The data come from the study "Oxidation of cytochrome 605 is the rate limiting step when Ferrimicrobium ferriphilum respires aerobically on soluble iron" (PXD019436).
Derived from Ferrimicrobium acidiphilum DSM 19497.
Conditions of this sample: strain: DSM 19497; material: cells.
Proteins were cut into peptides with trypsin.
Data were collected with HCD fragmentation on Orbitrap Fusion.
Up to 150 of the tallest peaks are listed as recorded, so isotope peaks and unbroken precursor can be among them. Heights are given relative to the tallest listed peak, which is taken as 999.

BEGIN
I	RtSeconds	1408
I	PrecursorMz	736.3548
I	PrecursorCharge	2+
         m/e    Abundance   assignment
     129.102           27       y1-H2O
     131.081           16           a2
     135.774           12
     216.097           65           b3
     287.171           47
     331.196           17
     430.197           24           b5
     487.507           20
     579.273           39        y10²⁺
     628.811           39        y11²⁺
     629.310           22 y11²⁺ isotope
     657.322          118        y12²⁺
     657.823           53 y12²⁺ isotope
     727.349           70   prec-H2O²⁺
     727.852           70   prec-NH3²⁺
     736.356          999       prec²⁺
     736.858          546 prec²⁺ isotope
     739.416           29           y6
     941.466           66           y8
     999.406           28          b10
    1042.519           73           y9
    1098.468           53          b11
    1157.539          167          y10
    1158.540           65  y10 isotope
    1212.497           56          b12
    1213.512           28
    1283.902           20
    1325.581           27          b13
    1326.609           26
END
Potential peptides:
* SAGVDTSDHEVNIK, almost certain
Chemical formula: C60H98N18O25
Theoretical neutral mass: 1470.6951 Da
Cleavages seen: 10 of 13
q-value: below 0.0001
Protein match: NAD-specific glutamate dehydrogenase (gdhB, A0A0D8FYP6)
Precursor neutral mass: 1470.695 Da
Termini: one end was not made by the enzyme